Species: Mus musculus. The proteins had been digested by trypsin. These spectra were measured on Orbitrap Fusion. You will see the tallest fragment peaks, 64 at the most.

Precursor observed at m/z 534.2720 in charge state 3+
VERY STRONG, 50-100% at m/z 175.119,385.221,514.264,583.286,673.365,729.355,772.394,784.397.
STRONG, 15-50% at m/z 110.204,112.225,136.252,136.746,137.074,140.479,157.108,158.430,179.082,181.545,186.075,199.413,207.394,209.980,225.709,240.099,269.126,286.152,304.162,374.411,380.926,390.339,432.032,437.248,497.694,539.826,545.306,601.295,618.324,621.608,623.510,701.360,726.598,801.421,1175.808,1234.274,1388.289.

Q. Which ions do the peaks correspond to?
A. y1-H2O (157.108), y1 (175.119), b2-NH3 (269.126), b2 (286.152), y2 (304.162), b3 (385.221), b4 (514.264), y4 (545.306), b5-H2O (583.286), b5 (601.295), y5 (673.365), a6 (701.360), b6 (729.355), y6-NH3 (784.397), y6 (801.421)

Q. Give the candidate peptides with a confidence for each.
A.
1) REVESQAQQQLER, confident

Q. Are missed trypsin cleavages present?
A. 1, on the C-terminal side of R1.

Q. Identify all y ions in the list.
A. y1, y2, y4, y5 and y6.